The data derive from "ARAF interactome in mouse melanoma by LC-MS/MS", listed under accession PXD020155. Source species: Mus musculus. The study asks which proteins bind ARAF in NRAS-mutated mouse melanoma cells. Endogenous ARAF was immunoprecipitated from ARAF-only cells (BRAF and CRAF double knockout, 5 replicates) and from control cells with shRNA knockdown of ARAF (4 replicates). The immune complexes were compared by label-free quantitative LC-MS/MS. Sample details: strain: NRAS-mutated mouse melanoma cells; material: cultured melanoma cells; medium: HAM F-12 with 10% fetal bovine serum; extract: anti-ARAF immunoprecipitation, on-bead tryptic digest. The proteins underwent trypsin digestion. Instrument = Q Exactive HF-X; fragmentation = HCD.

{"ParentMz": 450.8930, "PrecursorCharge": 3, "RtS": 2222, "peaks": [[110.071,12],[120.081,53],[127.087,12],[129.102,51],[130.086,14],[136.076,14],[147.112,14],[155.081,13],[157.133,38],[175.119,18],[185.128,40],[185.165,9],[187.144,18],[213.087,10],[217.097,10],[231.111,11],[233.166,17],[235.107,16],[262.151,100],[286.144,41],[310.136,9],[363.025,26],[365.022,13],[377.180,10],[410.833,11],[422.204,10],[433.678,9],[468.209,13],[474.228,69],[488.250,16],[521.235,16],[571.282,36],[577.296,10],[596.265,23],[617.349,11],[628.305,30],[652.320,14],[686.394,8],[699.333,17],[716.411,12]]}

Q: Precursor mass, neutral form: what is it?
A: Multiplying (m/z − 1.00728) by 3 gives a neutral mass of 1349.657 Da.

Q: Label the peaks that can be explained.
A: {"175.119": "y1+", "262.151": "y2+", "377.180": "y3+", "474.228": "y4+", "571.282": "y5+", "286.144": "y5++", "628.305": "y6+", "699.333": "y7+", "185.128": "b2+", "652.320": "b7+", "157.133": "a2+", "127.087": "GP-CO internal", "155.081": "GP internal", "213.087": "PD internal", "468.209": "PPDGT internal"}

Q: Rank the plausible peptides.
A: IAPPDGTAGPPDSR
Match confidence: 0.99

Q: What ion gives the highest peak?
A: That peak, m/z 262.151, is y2+: the last 2 residues (SR), charge 1+.

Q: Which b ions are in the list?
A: b2 and b7.